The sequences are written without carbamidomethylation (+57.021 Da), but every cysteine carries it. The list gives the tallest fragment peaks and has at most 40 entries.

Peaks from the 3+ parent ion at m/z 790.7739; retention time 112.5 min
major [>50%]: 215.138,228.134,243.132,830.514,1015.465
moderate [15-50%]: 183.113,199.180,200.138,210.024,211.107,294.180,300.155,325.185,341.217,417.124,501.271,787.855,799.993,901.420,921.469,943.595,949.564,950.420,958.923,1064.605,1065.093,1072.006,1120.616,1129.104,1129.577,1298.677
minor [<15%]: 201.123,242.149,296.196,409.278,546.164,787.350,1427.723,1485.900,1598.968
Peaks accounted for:
m/z 294.180: y2
m/z 830.514: y7
m/z 943.595: y8
m/z 1485.900: y13
m/z 1598.968: y14
m/z 799.993: y14++
m/z 949.564: y17++
m/z 1064.605: y19++
m/z 1129.104: y20++
m/z 243.132: b2
m/z 1427.723: b13
m/z 1120.616: y20-NH3++
m/z 215.138: a2
m/z 300.155: internal GEI
m/z 325.185: internal PVQ
m/z 341.217: internal VQL
m/z 417.124: internal EDDG
Top hit: IEDDGEIISDVLKIPVQLVFK (prob. 90%)
Modified residues: none
Precursor mass error: -4.0 ppm
Cleavages seen: 8 of 20
Precursor neutral mass: 2369.300 Da
Order not shown by the fragments: G5-I7, S9-K13, P15-V19, F20-K21

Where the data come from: The sample material stems from Homo sapiens. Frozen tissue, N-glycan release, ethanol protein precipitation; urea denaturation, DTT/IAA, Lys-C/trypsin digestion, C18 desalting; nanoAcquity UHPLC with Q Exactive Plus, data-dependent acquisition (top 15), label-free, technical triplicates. Experimental condition: material: lung tissue; clinical group: lung adenocarcinoma tumor; method: nanoLC-MS/MS, Q Exactive Plus, data-dependent, label-free. Fragment ions were generated by HCD.